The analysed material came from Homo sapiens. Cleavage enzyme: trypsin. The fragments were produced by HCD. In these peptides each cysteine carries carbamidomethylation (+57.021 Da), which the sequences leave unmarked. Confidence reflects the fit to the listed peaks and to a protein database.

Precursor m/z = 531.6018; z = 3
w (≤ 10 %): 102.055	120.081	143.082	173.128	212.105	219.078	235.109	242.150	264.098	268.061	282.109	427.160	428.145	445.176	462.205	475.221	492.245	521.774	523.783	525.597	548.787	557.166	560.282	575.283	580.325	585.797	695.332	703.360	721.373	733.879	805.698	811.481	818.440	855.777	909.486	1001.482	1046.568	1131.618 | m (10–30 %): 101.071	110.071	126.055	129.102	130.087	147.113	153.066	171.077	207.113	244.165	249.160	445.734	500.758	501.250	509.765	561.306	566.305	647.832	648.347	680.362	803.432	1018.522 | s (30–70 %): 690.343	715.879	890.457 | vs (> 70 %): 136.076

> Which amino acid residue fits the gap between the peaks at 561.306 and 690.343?
Peak-to-peak difference 129.037; matches glutamate (E), residue mass 129.043.

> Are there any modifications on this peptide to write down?
Yes; acetylation on the N-terminus.

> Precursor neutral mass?
With 1.00728 as the proton mass, (m/z − 1.00728) × 3 = 1591.784 Da.

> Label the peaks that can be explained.
y1 = 147.113, y4 = 561.306, y5 = 690.343, y6 = 803.432, y7 = 890.457, y7(2+) = 445.734, y8 = 1018.522, y8(2+) = 509.765, y9 = 1131.618, y9(2+) = 566.305, y10(2+) = 647.832, b1 = 171.077, b3 = 462.205, b4 = 575.283, y1-18 = 129.102, y1-17 = 130.087, y8-17 = 1001.482, y8-18(2+) = 500.758, y8-17(2+) = 501.250, y11-17(2+) = 703.360, b2-17 = 282.109, b3-17 = 445.176, a1 = 143.082, prec-18(3+) = 525.597, LQ internal = 242.150, YLQS internal = 492.245, imm Q = 101.071, imm E = 102.055, imm Y = 136.076

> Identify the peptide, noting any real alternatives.
[Acetyl]-QQYLQSIEEREK [very high, 99%]

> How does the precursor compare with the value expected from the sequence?
The theoretical value, m/z 531.6020, yields a relative error of -0.4 ppm.

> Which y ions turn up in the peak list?
y1, y4, y5, y6, y7, y8, y9 and y10.